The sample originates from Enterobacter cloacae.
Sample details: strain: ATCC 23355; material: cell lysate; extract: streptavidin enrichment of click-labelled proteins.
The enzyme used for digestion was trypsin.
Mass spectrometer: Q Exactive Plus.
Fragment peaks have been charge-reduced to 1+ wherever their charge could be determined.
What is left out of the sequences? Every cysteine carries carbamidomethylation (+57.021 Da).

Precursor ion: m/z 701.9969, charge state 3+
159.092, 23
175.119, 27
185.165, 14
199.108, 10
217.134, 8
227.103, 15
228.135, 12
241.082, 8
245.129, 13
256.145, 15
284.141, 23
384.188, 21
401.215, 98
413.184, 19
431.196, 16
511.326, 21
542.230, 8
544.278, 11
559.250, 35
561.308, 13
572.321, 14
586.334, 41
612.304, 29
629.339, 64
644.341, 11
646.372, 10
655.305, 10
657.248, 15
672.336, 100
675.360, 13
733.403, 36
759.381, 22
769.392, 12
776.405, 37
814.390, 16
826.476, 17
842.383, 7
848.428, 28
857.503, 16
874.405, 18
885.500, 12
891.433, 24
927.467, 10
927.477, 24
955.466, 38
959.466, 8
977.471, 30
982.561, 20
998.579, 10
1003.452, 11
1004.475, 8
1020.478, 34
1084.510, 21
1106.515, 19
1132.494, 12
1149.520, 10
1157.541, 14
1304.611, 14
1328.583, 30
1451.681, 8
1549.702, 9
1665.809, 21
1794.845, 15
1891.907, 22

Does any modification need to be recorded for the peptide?
Yes - carbamylation on K14.

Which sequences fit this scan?
IPGFEQPWEEDFGK[+43.0058]PER (90%)

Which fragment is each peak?
b6 (672.34) | y3 (401.22) | y5 (629.34) | b8 (955.47) | y6 (776.41) | int(PGFEQ) (559.25) | y8 (1020.48) | b11 (1328.58) | y1 (175.12) | y7 (891.43) | a8 (927.48) | imm(W) (159.09) | int(PW) (284.14) | y6-NH3 (759.38) | b9 (1084.51) | y3-NH3 (384.19) | int(PWE) (413.18) | y7-NH3 (874.41) | int(PGFE) (431.20) | int(PE) (227.10) | int(PW-CO) (256.15) | y4 (572.32) | y9-NH3 (1132.49) | b7 (769.39) | y8-NH3 (1003.45) | b5 (544.28) | a6 (644.34) | b6-NH3 (655.31) | int(PE-CO) (199.11) | y9 (1149.52)

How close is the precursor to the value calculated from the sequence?
Compared with the calculated m/z (701.9972), the error amounts to -0.4 ppm.